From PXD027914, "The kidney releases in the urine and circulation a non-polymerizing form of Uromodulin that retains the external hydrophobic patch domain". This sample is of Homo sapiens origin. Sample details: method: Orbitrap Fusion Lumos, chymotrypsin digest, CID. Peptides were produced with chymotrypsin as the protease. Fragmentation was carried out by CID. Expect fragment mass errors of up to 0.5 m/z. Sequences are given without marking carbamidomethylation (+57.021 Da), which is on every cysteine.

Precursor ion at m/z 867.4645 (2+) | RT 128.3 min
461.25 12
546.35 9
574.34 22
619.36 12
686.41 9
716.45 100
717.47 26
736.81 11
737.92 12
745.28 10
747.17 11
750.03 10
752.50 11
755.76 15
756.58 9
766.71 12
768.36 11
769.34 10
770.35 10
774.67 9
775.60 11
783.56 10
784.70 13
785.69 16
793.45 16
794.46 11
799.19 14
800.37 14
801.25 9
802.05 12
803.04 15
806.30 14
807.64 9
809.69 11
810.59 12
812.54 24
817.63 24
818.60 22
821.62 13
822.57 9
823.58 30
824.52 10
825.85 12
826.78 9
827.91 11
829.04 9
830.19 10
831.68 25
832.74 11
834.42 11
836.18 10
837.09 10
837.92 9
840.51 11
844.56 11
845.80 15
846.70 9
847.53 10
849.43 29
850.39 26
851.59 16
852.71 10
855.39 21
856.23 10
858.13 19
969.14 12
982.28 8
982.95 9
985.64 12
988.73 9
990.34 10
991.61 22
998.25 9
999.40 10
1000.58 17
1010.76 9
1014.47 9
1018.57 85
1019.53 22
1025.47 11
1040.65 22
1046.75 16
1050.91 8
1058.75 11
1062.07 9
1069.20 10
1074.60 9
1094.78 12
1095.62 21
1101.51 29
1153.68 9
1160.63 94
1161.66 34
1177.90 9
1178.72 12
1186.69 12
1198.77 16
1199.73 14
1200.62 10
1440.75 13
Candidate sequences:
  FLEAIPM(+15.99)SIPPEVKF - 0.98
Chemical formula: C83H128N16O22S; Calculated mass: 1732.9110 Da; Share of listed intensity explained: 28%; Bond coverage: 5 of 14; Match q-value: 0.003; Organism: Homo sapiens; Cleavage: one end was not made by the enzyme
Annotated peaks: y5 at 619.36, y6 at 716.45, y10 at 1160.63, b4 at 461.25, b5 at 574.34, b9 at 1018.57, b13 at 1440.75, b9-H2O at 1000.58, a5 at 546.35, y6 isotope at 717.47, b9 isotope at 1019.53, y10 isotope at 1161.66